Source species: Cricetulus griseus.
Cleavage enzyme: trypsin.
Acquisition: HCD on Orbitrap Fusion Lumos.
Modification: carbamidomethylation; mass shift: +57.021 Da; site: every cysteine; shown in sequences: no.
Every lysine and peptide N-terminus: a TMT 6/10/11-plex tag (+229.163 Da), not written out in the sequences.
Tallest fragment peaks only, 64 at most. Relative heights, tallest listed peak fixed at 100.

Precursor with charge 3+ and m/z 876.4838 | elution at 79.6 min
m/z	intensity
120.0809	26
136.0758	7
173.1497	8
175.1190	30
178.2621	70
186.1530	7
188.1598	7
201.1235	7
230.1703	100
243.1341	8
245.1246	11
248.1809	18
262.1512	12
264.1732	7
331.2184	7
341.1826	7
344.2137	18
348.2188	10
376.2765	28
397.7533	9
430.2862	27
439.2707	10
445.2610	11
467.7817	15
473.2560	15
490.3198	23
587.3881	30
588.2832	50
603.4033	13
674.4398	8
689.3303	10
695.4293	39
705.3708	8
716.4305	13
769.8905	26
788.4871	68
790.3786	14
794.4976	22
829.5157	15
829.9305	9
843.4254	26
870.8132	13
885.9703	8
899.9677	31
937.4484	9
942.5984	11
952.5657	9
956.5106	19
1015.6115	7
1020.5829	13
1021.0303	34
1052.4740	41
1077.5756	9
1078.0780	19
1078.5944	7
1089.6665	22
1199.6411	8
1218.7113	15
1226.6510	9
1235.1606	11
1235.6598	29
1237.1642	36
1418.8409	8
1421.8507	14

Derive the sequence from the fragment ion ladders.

For precursor m/z 876.4838 and charge 3+: neutral mass 2626.430 Da.

In the y series, reading runs from the C-terminus and begins at water plus a proton (19.018):
y1 175.1190: +156.1012 = R
y2 262.1512: +87.0322 = S
y(n) 587.3881: +325.2369 = a gap (residues unknown)
y(n) 716.4305: +129.0424 = E
y(n) 829.5157: +113.0852 = L/I
y(n) 942.5984: +113.0827 = L/I
y(n) 1089.6665: +147.0681 = F
y(n) 1218.7113: +129.0448 = E
MH+ - last y ion: 1408.73 = a gap (residues unknown)

For the b series, read from the N-terminus and start from a proton (1.007):
b1 344.2137: +343.2064 = N with the terminal +229.16
b2 473.2560: +129.0423 = E
b3 588.2832: +115.0272 = D
b4 689.3303: +101.0471 = T
b5 790.3786: +101.0483 = T
b6 937.4484: +147.0698 = F
b7 1052.4740: +115.0256 = D

Joining the ladders at b 1052.4740 and y 1218.7113: 357.26 = K(+229.16)

Partial sequence: NEDTTFDKEFLLE[325.2369 Da]SR. Each L may be isoleucine.

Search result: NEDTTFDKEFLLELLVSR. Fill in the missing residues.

325.2369: LLV, 325.237 by calculation
Total: 2626.426 Da calculated, 2626.430 Da from the precursor.

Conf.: 99%
Interpreted peaks:
  230.1703 cleaved tag
  788.4871 y11²⁺
  588.2832 b3
  1052.4740 b7
  1021.0303 b13²⁺
  899.9677 b11²⁺
  587.3881 y5
  175.1190 y1
  843.4254 b10²⁺
  120.0809 imm(F)
  769.8905 b9²⁺
  1089.6665 y9
  956.5106 b12²⁺
  1078.0780 b14²⁺ M+1
  344.2137 b1
  473.2560 b2
  829.5157 y7
  1218.7113 y10
  790.3786 b5
  870.8132 p-NH3³⁺
  1020.5829 y15²⁺
  716.4305 y6
  262.1512 y2
  245.1246 y2-NH3
  445.2610 a2
  942.5984 y8
  689.3303 b4
  937.4484 b6
  1077.5756 b14²⁺
  705.3708 b8²⁺
  243.1341 internal LE
Likely interfering peptide: TVPPAVTGVTFLSGGQSEEEASINLNAINK [z=4] - y1 376.2765, b2 430.2862, y2 490.3198, y3 603.4033, y4 674.4398, b5 695.4293, b6 794.4976, b8 952.5657, y7 1015.6115